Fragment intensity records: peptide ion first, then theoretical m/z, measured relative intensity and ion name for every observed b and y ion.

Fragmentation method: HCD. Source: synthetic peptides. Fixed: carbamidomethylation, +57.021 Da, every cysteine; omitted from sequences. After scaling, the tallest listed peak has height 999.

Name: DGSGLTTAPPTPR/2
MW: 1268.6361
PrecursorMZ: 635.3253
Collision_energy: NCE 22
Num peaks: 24
173.056 6 b2
175.119 9 y1
260.088 18 b3
272.172 58 y2
317.109 45 b4
373.219 7 y3
420.732 7 y8++
430.193 165 b5
470.272 29 y4
477.274 8 y9++
505.785 11 y10++
531.241 86 b6
549.301 20 y11++
567.325 999 y5
577.812 9 y12++
632.289 48 b7
638.362 216 y6
703.326 233 b8
739.410 222 y7
800.378 10 b9
840.457 351 y8
953.541 22 y9
998.479 16 b11
1010.563 16 y10

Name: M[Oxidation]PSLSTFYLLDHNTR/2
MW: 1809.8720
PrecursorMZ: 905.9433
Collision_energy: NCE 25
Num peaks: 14
245.095 520 b2
445.212 290 b4
527.268 747 y4
640.325 268 y10++
642.295 850 y5
755.379 552 y6
783.899 487 y13++
832.426 611 y14++
868.464 520 y7
943.423 243 b8
1031.527 891 y8
1178.595 937 y9
1279.643 648 y10
1366.675 999 y11

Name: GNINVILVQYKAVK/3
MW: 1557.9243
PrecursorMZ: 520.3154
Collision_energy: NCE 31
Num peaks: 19
147.113 277 y1
172.072 999 b2
246.181 65 y2
285.156 79 b3
317.218 149 y3
368.721 44 y6++
418.255 318 y7++
445.313 72 y4
474.797 661 y8++
498.267 59 b5
531.340 704 y9++
580.874 395 y10++
608.377 325 y5
637.895 473 y11++
694.437 215 y12++
736.435 719 y6
835.504 840 y7
948.588 938 y8
1061.672 468 y9

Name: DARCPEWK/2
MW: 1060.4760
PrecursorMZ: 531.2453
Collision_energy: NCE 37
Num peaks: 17
147.113 378 y1
187.071 32 b2
252.105 17 b4++
300.632 39 b5++
333.192 284 y2
343.172 124 b3
365.153 32 b6++
458.193 36 b7++
462.235 18 y3
473.732 129 y7++
503.203 260 b4
559.287 33 y4
600.256 31 b5
719.318 22 y5
729.298 999 b6
875.419 26 y6
915.378 99 b7

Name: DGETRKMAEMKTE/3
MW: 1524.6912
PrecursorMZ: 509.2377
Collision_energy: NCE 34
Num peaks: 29
148.060 999 y1
173.056 334 b2
249.108 604 y2
302.098 152 b3
344.175 42 b6++
354.665 24 y6++
377.203 294 y3
403.146 13 b4
409.695 319 b7++
420.186 35 y7++
445.213 162 b8++
484.233 46 y8++
508.244 338 y4
559.247 63 b5
562.284 96 y9++
575.255 125 b10++
612.807 566 y10++
637.286 235 y5
639.302 504 b11++
677.329 261 y11++
687.342 287 b6
689.826 186 b12++
705.839 185 y12++
708.323 324 y6
818.383 46 b7
839.364 65 y7
889.420 37 b8
1018.462 64 b9
1149.503 73 b10

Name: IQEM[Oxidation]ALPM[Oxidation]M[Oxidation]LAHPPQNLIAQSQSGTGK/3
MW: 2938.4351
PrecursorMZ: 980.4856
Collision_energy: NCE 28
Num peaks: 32
204.134 19 y2
225.121 79 y5++
242.150 328 b2
362.203 41 y4
371.193 177 b3
449.235 55 y5
518.228 74 b4
589.265 270 b5
664.326 90 y7
702.349 224 b6
714.876 16 y14++
763.402 222 y15++
792.385 64 y8
831.932 63 y16++
863.422 149 y9
867.450 38 y17++
976.506 57 y10
982.476 21 b17++
997.510 37 y19++
1071.028 33 y20++
1074.536 22 b19++
1119.554 999 y21++
1176.096 145 y22++
1203.633 23 y12
1211.615 121 y23++
1285.132 67 y24++
1318.137 118 b24++
1349.653 123 y25++
1414.653 26 b12
1428.744 32 y14
1525.797 172 y15
1662.856 29 y16

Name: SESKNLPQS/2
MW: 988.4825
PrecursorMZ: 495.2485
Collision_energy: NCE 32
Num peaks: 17
106.050 196 y1
217.082 835 b2
234.108 139 y2
304.114 60 b3
330.172 101 b6++
331.161 860 y3
378.698 100 b7++
387.211 58 y7++
432.209 86 b4
442.727 35 b8++
546.252 264 b5
659.336 999 b6
686.383 83 y6
756.389 285 b7
773.415 477 y7
884.447 44 b8
902.458 14 y8

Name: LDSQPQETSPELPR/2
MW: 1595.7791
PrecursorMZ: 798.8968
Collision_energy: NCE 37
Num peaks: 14
175.119 96 y1
229.118 360 b2
272.172 256 y2
316.150 61 b3
385.256 155 y3
444.209 22 b4
514.298 25 y4
577.296 71 y10++
611.351 306 y5
698.383 183 y6
799.431 447 y7
928.473 267 y8
1056.532 133 y9
1153.585 999 y10

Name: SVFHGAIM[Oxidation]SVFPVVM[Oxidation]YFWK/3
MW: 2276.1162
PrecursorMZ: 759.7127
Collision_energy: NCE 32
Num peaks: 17
147.113 487 y1
187.108 281 b2
430.210 253 b8++
473.726 167 b9++
480.261 130 y3
523.260 162 b10++
543.278 738 y8++
599.294 314 b6
616.812 186 y9++
712.378 780 b7
859.413 341 b8
889.428 644 y6
946.445 582 b9
988.496 122 y7
1045.514 366 b10
1085.549 999 y8
1232.617 385 y9

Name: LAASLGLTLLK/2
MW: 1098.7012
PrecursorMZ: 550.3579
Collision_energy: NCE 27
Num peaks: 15
147.113 114 y1
185.128 643 b2
256.166 179 b3
260.197 91 y2
343.198 104 b4
373.281 44 y3
456.282 61 b5
458.297 41 y9++
474.329 73 y4
587.413 92 y5
644.434 649 y6
757.518 280 y7
844.550 495 y8
915.587 999 y9
986.624 331 y10

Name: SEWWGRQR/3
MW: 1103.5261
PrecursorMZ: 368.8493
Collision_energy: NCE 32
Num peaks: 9
175.119 288 y1
217.082 133 b2
258.654 213 y4++
303.178 94 y2
351.693 533 y5++
444.733 999 y6++
509.254 144 y7++
516.300 94 y4
702.379 81 y5